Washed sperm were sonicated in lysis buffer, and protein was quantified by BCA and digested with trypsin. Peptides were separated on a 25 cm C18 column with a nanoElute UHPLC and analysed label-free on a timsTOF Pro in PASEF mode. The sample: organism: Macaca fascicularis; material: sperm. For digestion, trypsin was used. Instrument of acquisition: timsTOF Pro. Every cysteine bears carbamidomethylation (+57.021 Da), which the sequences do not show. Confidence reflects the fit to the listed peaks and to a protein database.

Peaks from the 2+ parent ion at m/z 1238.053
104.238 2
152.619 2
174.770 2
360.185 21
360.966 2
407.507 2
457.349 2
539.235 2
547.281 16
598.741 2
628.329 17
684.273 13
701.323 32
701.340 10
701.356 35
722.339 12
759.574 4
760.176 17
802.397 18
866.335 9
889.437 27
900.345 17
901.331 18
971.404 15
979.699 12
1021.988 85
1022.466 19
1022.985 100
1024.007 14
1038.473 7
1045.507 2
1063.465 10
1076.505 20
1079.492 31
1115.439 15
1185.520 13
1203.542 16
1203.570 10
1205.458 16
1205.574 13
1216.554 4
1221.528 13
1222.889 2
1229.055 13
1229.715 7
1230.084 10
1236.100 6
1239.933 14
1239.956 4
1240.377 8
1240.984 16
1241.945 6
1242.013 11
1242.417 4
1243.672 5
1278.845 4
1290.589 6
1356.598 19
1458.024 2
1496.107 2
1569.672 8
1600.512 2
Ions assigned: y5 547.281; y7 +PG 701.356; y8 +T 802.397; y9 +S 889.437; y11 +QW 1203.570; y12 +S 1290.589; y20++ 1021.988; y21++ +D 1079.492; b7 684.273; b9 +SE 900.345; b10 +A 971.404; b12 +TL 1185.520; b15-NH3 1569.672; prec-H2O++ 1229.055
Likeliest peptide: STEDPPGSEATLSQWSTPGSTPSR
Conf.: fairly confident, 90%
Close rivals: nothing close
Formula: C103H159N29O42 | Calculated monoisotopic mass: 2474.1197 Da | Explained intensity: 37% | Bond coverage: 11 of 23 | Neutral mass: 2474.091 Da